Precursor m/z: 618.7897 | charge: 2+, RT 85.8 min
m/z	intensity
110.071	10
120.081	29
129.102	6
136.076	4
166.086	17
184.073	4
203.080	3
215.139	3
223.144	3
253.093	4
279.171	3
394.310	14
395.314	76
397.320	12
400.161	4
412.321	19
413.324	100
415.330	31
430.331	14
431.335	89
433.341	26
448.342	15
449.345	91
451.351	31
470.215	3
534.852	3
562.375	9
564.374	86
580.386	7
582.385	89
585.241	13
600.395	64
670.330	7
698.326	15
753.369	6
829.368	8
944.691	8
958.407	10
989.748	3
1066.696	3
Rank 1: GQFHDLMELF
Match confidence: high
Mods: none; Molecular formula: C57H81N13O16S; Calculated mass: 1235.5645 Da; Mass error: +0.3 ppm; Share of listed intensity explained: 12%; Bond coverage: 6 of 9; Order not fixed by the main ion series: G1-H4
Marked peaks: 166.086 (y1) | 279.171 (y2) | 470.215 (b4) | 585.241 (b5) | 698.326 (b6) | 829.368 (b7) | 958.407 (b8) | 670.330 (a6) | 110.071 (H immonium) | 120.081 (F immonium)

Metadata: Origin (species): Homo sapiens. The sample: material: lung tumor tissue; clinical group: non-small cell lung carcinoma; extract: MHC class I immunoprecipitation (W6/32), eluted peptides. A protease was not used on the sample before the peptides were measured. Source instrument: orbitrap.